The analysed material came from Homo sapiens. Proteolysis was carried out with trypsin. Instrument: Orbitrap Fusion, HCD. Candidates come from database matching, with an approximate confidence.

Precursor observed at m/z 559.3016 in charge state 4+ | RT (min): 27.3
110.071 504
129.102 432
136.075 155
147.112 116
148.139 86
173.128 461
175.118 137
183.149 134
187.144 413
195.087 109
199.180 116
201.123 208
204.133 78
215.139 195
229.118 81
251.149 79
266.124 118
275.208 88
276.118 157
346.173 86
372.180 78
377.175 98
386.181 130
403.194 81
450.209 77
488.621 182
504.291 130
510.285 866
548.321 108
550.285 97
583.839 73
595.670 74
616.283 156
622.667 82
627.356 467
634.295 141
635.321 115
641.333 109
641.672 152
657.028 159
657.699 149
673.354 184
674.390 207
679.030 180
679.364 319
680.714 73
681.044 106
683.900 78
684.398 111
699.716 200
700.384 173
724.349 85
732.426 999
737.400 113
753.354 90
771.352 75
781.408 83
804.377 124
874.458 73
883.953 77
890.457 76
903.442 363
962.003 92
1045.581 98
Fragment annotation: {"175.118": "y1", "548.321": "y11^2", "583.839": "y12^2", "627.356": "y13^2", "683.900": "y14^2", "732.426": "y15^2", "488.621": "y15^3", "595.670": "y18^3", "657.028": "y20^3", "680.714": "y21^3", "699.716": "y22^3", "195.087": "b2", "266.124": "b3", "450.209": "b5", "634.295": "b7", "771.352": "b8", "386.181": "b8^2", "550.285": "b18^3", "635.321": "b21^3", "616.283": "b7-18", "753.354": "b8-18", "377.175": "b8-18^2", "110.071": "imm. H", "681.044": "y21^3 isotope", "684.398": "y14^2 isotope"}
Possible sequences:
1. HGAPSPSHPISAPQAAAAAALRR [almost certain]
Chemical formula: C96H156N34O28
Monoisotopic mass: 2233.1828 Da
Protein's organism: Homo sapiens
Measured neutral mass: 2233.177 Da